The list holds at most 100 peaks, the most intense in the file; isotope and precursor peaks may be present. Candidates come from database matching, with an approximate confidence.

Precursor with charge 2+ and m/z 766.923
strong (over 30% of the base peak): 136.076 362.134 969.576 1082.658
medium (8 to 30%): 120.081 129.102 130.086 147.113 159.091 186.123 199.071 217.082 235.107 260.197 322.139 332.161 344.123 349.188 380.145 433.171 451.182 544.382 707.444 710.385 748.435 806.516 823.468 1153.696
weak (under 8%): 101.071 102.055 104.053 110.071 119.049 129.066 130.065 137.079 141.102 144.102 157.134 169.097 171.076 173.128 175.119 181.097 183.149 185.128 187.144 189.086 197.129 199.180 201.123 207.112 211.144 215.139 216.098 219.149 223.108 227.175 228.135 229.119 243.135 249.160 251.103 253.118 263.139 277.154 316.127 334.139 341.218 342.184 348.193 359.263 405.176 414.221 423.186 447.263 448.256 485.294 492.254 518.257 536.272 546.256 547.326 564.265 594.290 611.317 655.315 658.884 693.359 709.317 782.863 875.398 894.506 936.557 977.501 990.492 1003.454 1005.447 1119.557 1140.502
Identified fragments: y1 = 147.113, y2 = 260.197, y3 = 359.263, y4 = 544.382, y5 = 707.444, y6 = 806.516, y7 = 969.576, y7²⁺ = 485.294, y8 = 1082.658, y9 = 1153.696, y10²⁺ = 658.884, b2 = 217.082, b3 = 380.145, b4 = 451.182, b5 = 564.265, y1-H2O = 129.102, y1-NH3 = 130.086, b2-H2O = 199.071, b3-H2O = 362.134, b4-H2O = 433.171, b5-H2O = 546.256, b6-H2O = 709.317, a1 = 102.055, a2 = 189.086, a4 = 423.186, a5 = 536.272, int. AI-CO = 157.134, int. AI = 185.128, int. YA-CO = 207.112, int. SY-CO = 223.108, int. YA = 235.107, int. IY-CO = 249.160, int. SY = 251.103, int. YV = 263.139, int. IY = 277.154, int. SYA = 322.139, int. YAI = 348.193, int. YK(cam) = 349.188, int. AIYV = 447.263, int. VYK(cam) = 448.256, int. VYK(cam)V = 547.326, int. YVYK(cam) = 611.317, imm(Y) = 136.076, imm(Y) 13C = 137.079
Possible identities: {"ESYAIYVYK(cam)VLK": "90%"}
Mods: carbamidomethylation on K9; Chemical formula: C74H113N15O20; Calculated mass: 1531.8286 Da; Residues whose order the peaks leave open: E1-S2

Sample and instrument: Organism of origin: Danio rerio. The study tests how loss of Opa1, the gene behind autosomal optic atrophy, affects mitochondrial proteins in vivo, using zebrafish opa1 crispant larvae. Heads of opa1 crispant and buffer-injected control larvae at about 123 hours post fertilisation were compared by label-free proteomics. The sample: material: larval heads. The digest was prepared with trypsin. Acquired on Q Exactive. Note that fragments of known charge are reported as if singly charged.